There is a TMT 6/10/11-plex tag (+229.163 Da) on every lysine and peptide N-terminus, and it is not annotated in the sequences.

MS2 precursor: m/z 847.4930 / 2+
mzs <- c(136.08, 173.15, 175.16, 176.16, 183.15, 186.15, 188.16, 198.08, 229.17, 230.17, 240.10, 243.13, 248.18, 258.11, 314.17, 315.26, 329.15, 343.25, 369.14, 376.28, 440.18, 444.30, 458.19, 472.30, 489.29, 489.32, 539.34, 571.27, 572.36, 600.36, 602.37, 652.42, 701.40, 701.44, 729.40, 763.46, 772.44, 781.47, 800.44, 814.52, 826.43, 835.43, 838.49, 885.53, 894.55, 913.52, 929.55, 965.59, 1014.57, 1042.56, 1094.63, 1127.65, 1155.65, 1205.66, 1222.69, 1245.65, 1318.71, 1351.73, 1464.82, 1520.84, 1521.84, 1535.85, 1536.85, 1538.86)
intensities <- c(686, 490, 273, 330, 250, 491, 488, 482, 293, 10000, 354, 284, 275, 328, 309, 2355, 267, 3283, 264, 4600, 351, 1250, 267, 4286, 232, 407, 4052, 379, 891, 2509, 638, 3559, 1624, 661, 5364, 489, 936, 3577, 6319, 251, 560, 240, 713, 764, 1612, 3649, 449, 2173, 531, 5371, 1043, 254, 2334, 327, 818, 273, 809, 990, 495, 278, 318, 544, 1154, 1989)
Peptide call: LEQEAIELYK - high, 99%
Calculated monoisotopic mass: 1692.9704 Da
Matched intensity: 86%
Bonds covered: 9 of 9
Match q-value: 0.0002
Observed mass: 1692.971 Da
Order not fixed by the main ion series: none
Peak assignments: 136.08 immonium Y | 230.17 cleaved tag | 240.10 internal EQ-18 | 243.13 internal IE | 258.11 internal EQ | 314.17 internal EAI | 315.26 a1 | 329.15 internal QEA | 343.25 b1 | 376.28 y1 | 444.30 a2 | 458.19 internal EQEA | 472.30 b2 | 539.34 y2 | 572.36 a3 | 600.36 b3 | 652.42 y3 | 701.40 a4 | 729.40 b4 | 763.46 y4-18 | 772.44 a5 | 781.47 y4 | 800.44 b5 | 838.49 precursor-18(2+) | 885.53 a6 | 894.55 y5 | 913.52 b6 | 965.59 y6 | 1014.57 a7 | 1042.56 b7 | 1094.63 y7 | 1127.65 a8 | 1155.65 b8 | 1205.66 y8-17 | 1222.69 y8 | 1318.71 b9 | 1351.73 y9

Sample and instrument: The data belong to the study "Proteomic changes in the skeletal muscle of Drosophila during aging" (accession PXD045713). Biological source: Drosophila melanogaster. Sample conditions: run type: fraction series; strain: w1118; material: thorax (skeletal muscle), male; mixed conditions: age 1 week and 8 weeks; fraction: 12. Cleaved with trypsin. Mass spectrometer Orbitrap Fusion, fragmentation HCD.